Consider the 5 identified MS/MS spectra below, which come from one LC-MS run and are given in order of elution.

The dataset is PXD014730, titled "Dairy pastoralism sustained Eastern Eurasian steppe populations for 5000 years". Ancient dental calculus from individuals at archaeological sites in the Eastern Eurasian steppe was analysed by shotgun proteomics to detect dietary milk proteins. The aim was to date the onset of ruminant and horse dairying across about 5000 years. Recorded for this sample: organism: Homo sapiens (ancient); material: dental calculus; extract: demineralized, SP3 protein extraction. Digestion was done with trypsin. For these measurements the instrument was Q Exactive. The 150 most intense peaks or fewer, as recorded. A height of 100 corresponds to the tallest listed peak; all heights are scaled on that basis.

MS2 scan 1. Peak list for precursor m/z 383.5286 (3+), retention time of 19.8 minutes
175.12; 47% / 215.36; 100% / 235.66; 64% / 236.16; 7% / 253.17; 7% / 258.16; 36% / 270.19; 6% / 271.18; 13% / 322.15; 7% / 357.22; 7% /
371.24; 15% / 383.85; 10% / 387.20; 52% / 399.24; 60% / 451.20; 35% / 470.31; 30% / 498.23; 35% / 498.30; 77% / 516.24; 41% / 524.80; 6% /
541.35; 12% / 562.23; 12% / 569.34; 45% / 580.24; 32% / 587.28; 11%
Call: LREVAEEM(+15.99)R
Estimated probability: 0.99
Error: -1.4 ppm
Ions assigned: b4 (498.30) | b3 (399.24) | y3-64 (387.20) | y1 (175.12) | b5 (569.34) | y4-64 (516.24) | y2-64 (258.16) | y3 (451.20) | y4 (580.24) | a4 (470.31) | a3 (371.24) | y4-18 (562.23) | a5 (541.35) | y5-64 (587.28) | y2 (322.15) | b2-17 (253.17) | b2 (270.19)

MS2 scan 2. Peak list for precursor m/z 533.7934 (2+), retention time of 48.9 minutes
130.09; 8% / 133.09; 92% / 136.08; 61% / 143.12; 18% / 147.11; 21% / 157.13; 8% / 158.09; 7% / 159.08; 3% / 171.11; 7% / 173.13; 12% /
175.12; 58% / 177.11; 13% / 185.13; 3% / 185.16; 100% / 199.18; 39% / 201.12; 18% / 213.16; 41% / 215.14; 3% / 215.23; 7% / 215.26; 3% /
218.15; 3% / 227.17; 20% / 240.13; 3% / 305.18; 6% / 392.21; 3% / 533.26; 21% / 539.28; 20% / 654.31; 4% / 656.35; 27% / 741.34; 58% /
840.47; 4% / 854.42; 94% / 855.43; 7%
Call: VIISDFSSAK
Estimated probability: 0.99
Error: +1.5 ppm
Ions assigned: a2 (185.16) | y8 (854.42) | y7 (741.34) | b2 (213.16) | internal-II-28 (199.18) | y1 (147.11) | y5 (539.28) | internal-II (227.17) | y2-17 (201.12) | y1-17 (130.09) | y8 13C (855.43) | y3 (305.18) | y6 (654.31) | y2 (218.15) | y4 (392.21) | internal-SA (159.08)

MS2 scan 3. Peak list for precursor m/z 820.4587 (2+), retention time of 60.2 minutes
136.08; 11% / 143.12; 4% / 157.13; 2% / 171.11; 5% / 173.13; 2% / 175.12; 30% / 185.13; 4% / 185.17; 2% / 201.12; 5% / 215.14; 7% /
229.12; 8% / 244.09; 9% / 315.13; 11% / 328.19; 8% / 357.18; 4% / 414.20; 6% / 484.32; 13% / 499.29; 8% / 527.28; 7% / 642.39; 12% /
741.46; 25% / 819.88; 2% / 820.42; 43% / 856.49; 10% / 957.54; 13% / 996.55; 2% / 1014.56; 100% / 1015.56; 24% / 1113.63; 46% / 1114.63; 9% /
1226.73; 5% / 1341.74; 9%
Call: VAQDLVGTDVGTPVIR
Estimated probability: 0.99
Error: +5.3 ppm
Ions assigned: y10 (1014.56) | y11 (1113.63) | y1 (175.12) | y7 (741.46) | y10 13C (1015.56) | y9 (957.54) | y4 (484.32) | y6 (642.39) | internal-AQD (315.13) | y8 (856.49) | y13 (1341.74) | internal-QD (244.09) | y11 13C (1114.63) | a5 (499.29) | internal-DLV (328.19) | internal-DL (229.12) | b5 (527.28) | b4 (414.20) | b2 (171.11) | internal-DL-28 (201.12) | internal-QDL (357.18) | a2 (143.12) | y10-18 (996.55)

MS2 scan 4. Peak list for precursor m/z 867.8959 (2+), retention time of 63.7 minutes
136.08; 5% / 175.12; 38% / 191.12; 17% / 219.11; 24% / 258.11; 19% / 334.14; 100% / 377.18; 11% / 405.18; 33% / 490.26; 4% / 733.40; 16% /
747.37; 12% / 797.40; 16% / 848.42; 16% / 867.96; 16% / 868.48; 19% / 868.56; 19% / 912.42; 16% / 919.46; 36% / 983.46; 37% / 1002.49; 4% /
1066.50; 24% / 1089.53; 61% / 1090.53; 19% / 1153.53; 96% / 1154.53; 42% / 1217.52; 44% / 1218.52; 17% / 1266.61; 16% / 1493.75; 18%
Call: FADALSM(+15.99)ADNIM(+15.99)TFR
Estimated probability: 0.99
Error: +1.1 ppm
Ions assigned: b3 (334.14) | y10-64 (1153.53) | y10 (1217.52) | y10-64 13C (1154.53) | y1 (175.12) | y8 (983.46) | y8-64 (919.46) | b4 (405.18) | y9-64 (1066.50) | b2 (219.11) | internal-ADA (258.11) | a2 (191.12) | y10 13C (1218.52) | y6-64 (733.40) | y6 (797.40) | y7-64 (848.42) | y11-64 (1266.61) | y7 (912.42) | a4 (377.18)

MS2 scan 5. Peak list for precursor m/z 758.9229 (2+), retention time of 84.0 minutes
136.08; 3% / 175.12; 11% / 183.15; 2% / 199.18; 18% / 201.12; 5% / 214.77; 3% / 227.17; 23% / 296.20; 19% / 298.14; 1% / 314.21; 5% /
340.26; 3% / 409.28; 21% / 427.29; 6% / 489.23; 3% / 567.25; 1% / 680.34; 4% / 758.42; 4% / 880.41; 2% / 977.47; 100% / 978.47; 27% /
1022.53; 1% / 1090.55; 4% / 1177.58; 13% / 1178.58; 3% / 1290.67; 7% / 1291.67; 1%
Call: LLLSIPAELGYGDR
Estimated probability: 0.99
Error: +1.0 ppm
Ions assigned: y9 (977.47) | y9 13C (978.47) | b2 (227.17) | b4-18 (409.28) | internal-LLS-18 (296.20) | a2 (199.18) | y11 (1177.58) | y1 (175.12) | y12 (1290.67) | b4 (427.29) | internal-LS (201.12) | internal-LLS (314.21) | y6 (680.34) | y10 (1090.55) | y11 13C (1178.58) | b3 (340.26) | y9^2 (489.23) | Y immonium (136.08) | y8 (880.41) | y5 (567.25) | internal-PAE (298.14) | y12 13C (1291.67)